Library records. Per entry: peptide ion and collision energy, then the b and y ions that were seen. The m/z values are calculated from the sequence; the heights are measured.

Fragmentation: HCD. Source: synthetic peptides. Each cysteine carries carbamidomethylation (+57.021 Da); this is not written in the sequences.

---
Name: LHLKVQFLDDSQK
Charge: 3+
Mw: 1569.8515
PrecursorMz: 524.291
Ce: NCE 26
peakList:
- mz: 660.8615
  intensity: 100.0
  ann: "y11(2+)"
- mz: 251.1503
  intensity: 52.5
  ann: "b2"
- mz: 592.2573
  intensity: 28.5
  ann: "y5"
- mz: 729.3910
  intensity: 18.8
  ann: "y12(2+)"
- mz: 705.3414
  intensity: 18.2
  ann: "y6"
- mz: 852.4098
  intensity: 18.0
  ann: "y7"
- mz: 362.2034
  intensity: 16.1
  ann: "y3"
- mz: 605.3350
  intensity: 15.7
  ann: "b10(2+)"
- mz: 604.3195
  intensity: 11.4
  ann: "y10(2+)"
- mz: 477.2303
  intensity: 10.8
  ann: "y4"
- mz: 147.1128
  intensity: 10.2
  ann: "y1"
- mz: 433.7660
  intensity: 8.1
  ann: "b7(2+)"
- mz: 1079.5367
  intensity: 8.0
  ann: "y9"
- mz: 547.8215
  intensity: 7.9
  ann: "b9(2+)"
- mz: 364.2343
  intensity: 7.2
  ann: "b3"
- mz: 648.8510
  intensity: 4.5
  ann: "b11(2+)"
- mz: 490.3080
  intensity: 4.2
  ann: "b8(2+)"
- mz: 980.4683
  intensity: 4.0
  ann: "y8"
- mz: 719.4563
  intensity: 3.4
  ann: "b6"
- mz: 866.5247
  intensity: 2.9
  ann: "b7"
- mz: 712.8802
  intensity: 2.8
  ann: "b12(2+)"
- mz: 591.3977
  intensity: 2.6
  ann: "b5"
- mz: 360.2318
  intensity: 2.2
  ann: "b6(2+)"
- mz: 492.3293
  intensity: 1.9
  ann: "b4"
- mz: 275.1714
  intensity: 1.6
  ann: "y2"
- mz: 353.1743
  intensity: 1.5
  ann: "y6(2+)"
- mz: 426.7085
  intensity: 1.5
  ann: "y7(2+)"
- mz: 540.2720
  intensity: 1.1
  ann: "y9(2+)"
- mz: 979.6088
  intensity: 1.0
  ann: "b8"
- mz: 1207.6317
  intensity: 0.7
  ann: "y10"

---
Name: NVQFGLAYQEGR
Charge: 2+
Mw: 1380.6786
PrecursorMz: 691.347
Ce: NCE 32
peakList:
- mz: 893.4476
  intensity: 100.0
  ann: "y8"
- mz: 893.4516
  intensity: 100.0
  ann: "b8"
- mz: 1040.5160
  intensity: 89.5
  ann: "y9"
- mz: 723.3420
  intensity: 61.2
  ann: "y6"
- mz: 1168.5746
  intensity: 49.1
  ann: "y10"
- mz: 342.1772
  intensity: 42.9
  ann: "b3"
- mz: 652.3049
  intensity: 41.8
  ann: "y5"
- mz: 214.1186
  intensity: 34.8
  ann: "b2"
- mz: 489.2416
  intensity: 20.3
  ann: "y4"
- mz: 489.2456
  intensity: 20.3
  ann: "b4"
- mz: 836.4261
  intensity: 18.4
  ann: "y7"
- mz: 232.1404
  intensity: 14.8
  ann: "y2"
- mz: 361.1830
  intensity: 9.1
  ann: "y3"
- mz: 1150.5527
  intensity: 4.2
  ann: "b10"
- mz: 175.1190
  intensity: 4.0
  ann: "y1"
- mz: 546.2671
  intensity: 2.6
  ann: "b5"
- mz: 659.3511
  intensity: 1.8
  ann: "b6"
- mz: 730.3882
  intensity: 1.1
  ann: "b7"
- mz: 584.7909
  intensity: 0.9
  ann: "y10(2+)"
- mz: 520.7616
  intensity: 0.7
  ann: "y9(2+)"
- mz: 418.7167
  intensity: 0.7
  ann: "y7(2+)"

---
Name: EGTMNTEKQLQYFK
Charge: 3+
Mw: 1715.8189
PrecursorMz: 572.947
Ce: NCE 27
peakList:
- mz: 649.8406
  intensity: 100.0
  ann: "y10(2+)"
- mz: 592.8192
  intensity: 58.8
  ann: "y9(2+)"
- mz: 715.3608
  intensity: 36.4
  ann: "y11(2+)"
- mz: 585.3031
  intensity: 28.1
  ann: "y4"
- mz: 698.3872
  intensity: 22.4
  ann: "y5"
- mz: 457.2445
  intensity: 20.3
  ann: "y3"
- mz: 765.8847
  intensity: 19.2
  ann: "y12(2+)"
- mz: 477.7740
  intensity: 16.0
  ann: "y7(2+)"
- mz: 794.3954
  intensity: 14.5
  ann: "y13(2+)"
- mz: 826.4457
  intensity: 14.5
  ann: "y6"
- mz: 294.1812
  intensity: 13.5
  ann: "y2"
- mz: 147.1128
  intensity: 12.9
  ann: "y1"
- mz: 542.2953
  intensity: 10.6
  ann: "y8(2+)"
- mz: 954.5407
  intensity: 5.8
  ann: "y7"
- mz: 349.6972
  intensity: 2.6
  ann: "y5(2+)"
- mz: 1083.5834
  intensity: 1.5
  ann: "y8"
- mz: 293.1552
  intensity: 1.1
  ann: "y4(2+)"
- mz: 187.0713
  intensity: 0.9
  ann: "b2"
- mz: 1184.6310
  intensity: 0.9
  ann: "y9"
- mz: 288.1190
  intensity: 0.9
  ann: "b3"
- mz: 712.3297
  intensity: 0.9
  ann: "b12(2+)"
- mz: 413.7265
  intensity: 0.8
  ann: "y6(2+)"

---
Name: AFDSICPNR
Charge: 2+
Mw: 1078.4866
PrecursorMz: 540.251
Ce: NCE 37
peakList:
- mz: 861.3883
  intensity: 100.0
  ann: "y7"
- mz: 546.2453
  intensity: 76.0
  ann: "y4"
- mz: 746.3614
  intensity: 67.5
  ann: "y6"
- mz: 386.2146
  intensity: 43.0
  ann: "y3"
- mz: 659.3293
  intensity: 28.4
  ann: "y5"
- mz: 219.1128
  intensity: 28.1
  ann: "b2"
- mz: 175.1190
  intensity: 17.9
  ann: "y1"
- mz: 334.1397
  intensity: 10.7
  ann: "b3"
- mz: 421.1718
  intensity: 6.5
  ann: "b4"
- mz: 1008.4567
  intensity: 2.7
  ann: "y8"
- mz: 289.1619
  intensity: 2.1
  ann: "y2"
- mz: 273.6263
  intensity: 1.8
  ann: "y4(2+)"

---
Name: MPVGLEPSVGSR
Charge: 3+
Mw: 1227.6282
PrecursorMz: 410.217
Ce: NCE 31
peakList:
- mz: 319.1725
  intensity: 100.0
  ann: "y3"
- mz: 262.1510
  intensity: 82.7
  ann: "y2"
- mz: 505.2729
  intensity: 71.7
  ann: "y5"
- mz: 418.2408
  intensity: 64.8
  ann: "y4"
- mz: 602.3256
  intensity: 50.6
  ann: "y6"
- mz: 627.3171
  intensity: 42.6
  ann: "b6"
- mz: 175.1190
  intensity: 38.8
  ann: "y1"
- mz: 301.6665
  intensity: 35.9
  ann: "y6(2+)"
- mz: 498.2745
  intensity: 31.7
  ann: "b5"
- mz: 385.1904
  intensity: 26.4
  ann: "b4"
- mz: 328.1689
  intensity: 24.8
  ann: "b3"
- mz: 229.1005
  intensity: 6.2
  ann: "b2"

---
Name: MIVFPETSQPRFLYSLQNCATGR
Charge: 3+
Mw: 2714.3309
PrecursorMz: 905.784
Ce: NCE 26
peakList:
- mz: 1113.0420
  intensity: 100.0
  ann: "y19(2+)"
- mz: 245.1318
  intensity: 51.9
  ann: "b2"
- mz: 344.2002
  intensity: 45.9
  ann: "b3"
- mz: 1186.5763
  intensity: 32.9
  ann: "y20(2+)"
- mz: 905.9545
  intensity: 28.5
  ann: "y15(2+)"
- mz: 1236.1105
  intensity: 25.1
  ann: "y21(2+)"
- mz: 491.2686
  intensity: 8.4
  ann: "b4"
- mz: 999.9943
  intensity: 6.0
  ann: "y17(2+)"
- mz: 841.9252
  intensity: 5.8
  ann: "y14(2+)"
- mz: 1064.5156
  intensity: 5.6
  ann: "y18(2+)"
- mz: 949.4705
  intensity: 4.2
  ann: "y16(2+)"
- mz: 806.3574
  intensity: 2.8
  ann: "y7"
- mz: 678.2988
  intensity: 1.6
  ann: "y6"
- mz: 1006.4734
  intensity: 1.3
  ann: "y9"
- mz: 564.2559
  intensity: 1.3
  ann: "y5"
- mz: 1169.5367
  intensity: 1.3
  ann: "y10"
- mz: 1282.6208
  intensity: 0.8
  ann: "y11"
- mz: 175.1190
  intensity: 0.8
  ann: "y1"

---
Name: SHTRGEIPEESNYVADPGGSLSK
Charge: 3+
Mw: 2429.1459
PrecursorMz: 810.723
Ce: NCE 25
peakList:
- mz: 831.4207
  intensity: 100.0
  ann: "y9"
- mz: 750.8393
  intensity: 94.9
  ann: "b13(2+)"
- mz: 645.3566
  intensity: 94.6
  ann: "y7"
- mz: 781.3951
  intensity: 79.1
  ann: "b7"
- mz: 669.3077
  intensity: 66.8
  ann: "b12(2+)"
- mz: 930.4891
  intensity: 58.4
  ann: "y10"
- mz: 760.3835
  intensity: 30.8
  ann: "y8"
- mz: 825.3863
  intensity: 27.3
  ann: "y16(2+)"
- mz: 612.2862
  intensity: 20.4
  ann: "b11(2+)"
- mz: 568.7702
  intensity: 20.3
  ann: "b10(2+)"
- mz: 893.4056
  intensity: 16.3
  ann: "b16(2+)"
- mz: 835.8921
  intensity: 14.6
  ann: "b15(2+)"
- mz: 1093.5524
  intensity: 14.5
  ann: "y11"
- mz: 668.3110
  intensity: 13.2
  ann: "b6"
- mz: 1053.0109
  intensity: 12.8
  ann: "y20(2+)"
- mz: 504.2489
  intensity: 12.1
  ann: "b9(2+)"
- mz: 1136.5331
  intensity: 10.0
  ann: "b10"
- mz: 323.1819
  intensity: 8.1
  ann: "y7(2+)"
- mz: 1337.6080
  intensity: 7.3
  ann: "b12"
- mz: 1207.5953
  intensity: 7.2
  ann: "y12"
- mz: 1007.4905
  intensity: 6.8
  ann: "b9"
- mz: 391.2012
  intensity: 6.4
  ann: "b7(2+)"
- mz: 234.1448
  intensity: 6.2
  ann: "y2"
- mz: 604.3013
  intensity: 5.1
  ann: "y12(2+)"
- mz: 147.1128
  intensity: 4.6
  ann: "y1"
- mz: 547.2798
  intensity: 4.6
  ann: "y11(2+)"
- mz: 1294.6273
  intensity: 4.1
  ann: "y13"

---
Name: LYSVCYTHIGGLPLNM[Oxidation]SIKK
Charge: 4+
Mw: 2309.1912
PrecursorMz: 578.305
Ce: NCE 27
peakList:
- mz: 678.6885
  intensity: 100.0
  ann: "y18(3+)"
- mz: 473.7731
  intensity: 58.3
  ann: "y8(2+)"
- mz: 159.1128
  intensity: 47.3
  ann: "y4(3+)"
- mz: 924.4789
  intensity: 41.9
  ann: "y16(2+)"
- mz: 616.6551
  intensity: 41.2
  ann: "y16(3+)"
- mz: 277.1547
  intensity: 40.8
  ann: "b2"
- mz: 733.0430
  intensity: 21.4
  ann: "y19(3+)"
- mz: 649.6779
  intensity: 20.1
  ann: "y17(3+)"
- mz: 946.5390
  intensity: 17.7
  ann: "y8"
- mz: 844.4636
  intensity: 14.2
  ann: "y15(2+)"
- mz: 736.4022
  intensity: 10.6
  ann: "y6"
- mz: 712.4081
  intensity: 8.9
  ann: "y13(2+)"
- mz: 587.3367
  intensity: 7.9
  ann: "y11(2+)"
- mz: 762.9319
  intensity: 7.8
  ann: "y14(2+)"
- mz: 364.1867
  intensity: 6.7
  ann: "b3"
- mz: 147.1128
  intensity: 5.1
  ann: "y1"
- mz: 643.8787
  intensity: 4.9
  ann: "y12(2+)"
- mz: 275.2078
  intensity: 4.1
  ann: "y2"
- mz: 849.4863
  intensity: 4.0
  ann: "y7"
- mz: 974.0132
  intensity: 3.8
  ann: "y17(2+)"
- mz: 1173.6660
  intensity: 3.4
  ann: "y11"
- mz: 622.3593
  intensity: 3.3
  ann: "y5"
- mz: 475.2745
  intensity: 3.0
  ann: "y13(3+)"
- mz: 1017.5292
  intensity: 2.9
  ann: "y18(2+)"
- mz: 626.2950
  intensity: 2.8
  ann: "b11(2+)"
- mz: 368.7047
  intensity: 2.7
  ann: "y6(2+)"
- mz: 563.3115
  intensity: 2.4
  ann: "y15(3+)"
- mz: 1251.5826
  intensity: 2.3
  ann: "b11"
- mz: 475.3239
  intensity: 1.9
  ann: "y4"
- mz: 682.8370
  intensity: 1.9
  ann: "b12(2+)"
- mz: 530.3152
  intensity: 1.4
  ann: "y9(2+)"
- mz: 558.8259
  intensity: 1.3
  ann: "y10(2+)"
- mz: 508.9571
  intensity: 1.3
  ann: "y14(3+)"
- mz: 722.0358
  intensity: 0.8
  ann: "b19(3+)"
- mz: 1116.6445
  intensity: 0.8
  ann: "y10"
- mz: 388.2918
  intensity: 0.7
  ann: "y3"
- mz: 463.2551
  intensity: 0.7
  ann: "b4"
- mz: 1286.7501
  intensity: 0.6
  ann: "y12"
- mz: 512.7315
  intensity: 0.6
  ann: "b8(2+)"
- mz: 1024.4557
  intensity: 0.6
  ann: "b8"
- mz: 311.6833
  intensity: 0.5
  ann: "y5(2+)"
- mz: 130.1021
  intensity: 0.3
  ann: "y3(3+)"

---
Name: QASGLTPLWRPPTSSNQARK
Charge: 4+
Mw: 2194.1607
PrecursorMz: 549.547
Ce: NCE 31
peakList:
- mz: 546.6339
  intensity: 100.0
  ann: "y14(3+)"
- mz: 819.4471
  intensity: 61.0
  ann: "y14(2+)"
- mz: 714.3787
  intensity: 35.3
  ann: "y12(2+)"
- mz: 580.3164
  intensity: 31.7
  ann: "y15(3+)"
- mz: 770.9208
  intensity: 21.2
  ann: "y13(2+)"
- mz: 543.2885
  intensity: 8.1
  ann: "y10(2+)"
- mz: 621.3391
  intensity: 6.6
  ann: "y11(2+)"
- mz: 869.9710
  intensity: 6.0
  ann: "y15(2+)"
- mz: 200.1030
  intensity: 5.7
  ann: "b2"
- mz: 616.3525
  intensity: 4.7
  ann: "y5"
- mz: 514.2830
  intensity: 4.7
  ann: "y13(3+)"
- mz: 147.1128
  intensity: 4.6
  ann: "y1"
- mz: 352.1959
  intensity: 3.4
  ann: "y6(2+)"
- mz: 790.4150
  intensity: 3.3
  ann: "b15(2+)"
- mz: 790.4166
  intensity: 3.3
  ann: "y7"
- mz: 374.2510
  intensity: 3.1
  ann: "y3"
- mz: 476.5883
  intensity: 2.7
  ann: "y12(3+)"
- mz: 395.7119
  intensity: 2.5
  ann: "y7(2+)"
- mz: 502.3096
  intensity: 2.4
  ann: "y4"
- mz: 457.2405
  intensity: 2.3
  ann: "b5"
- mz: 666.0289
  intensity: 1.7
  ann: "y18(3+)"
- mz: 308.6799
  intensity: 1.6
  ann: "y5(2+)"
- mz: 703.3830
  intensity: 1.6
  ann: "b13(2+)"
- mz: 703.3846
  intensity: 1.6
  ann: "y6"
- mz: 287.1350
  intensity: 1.5
  ann: "b3"
- mz: 558.2882
  intensity: 1.4
  ann: "b6"
- mz: 891.4643
  intensity: 1.3
  ann: "y8"
- mz: 446.2358
  intensity: 1.2
  ann: "y8(2+)"
- mz: 1085.5698
  intensity: 1.2
  ann: "y10"
- mz: 206.1224
  intensity: 0.8
  ann: "y5(3+)"
- mz: 414.5618
  intensity: 0.7
  ann: "y11(3+)"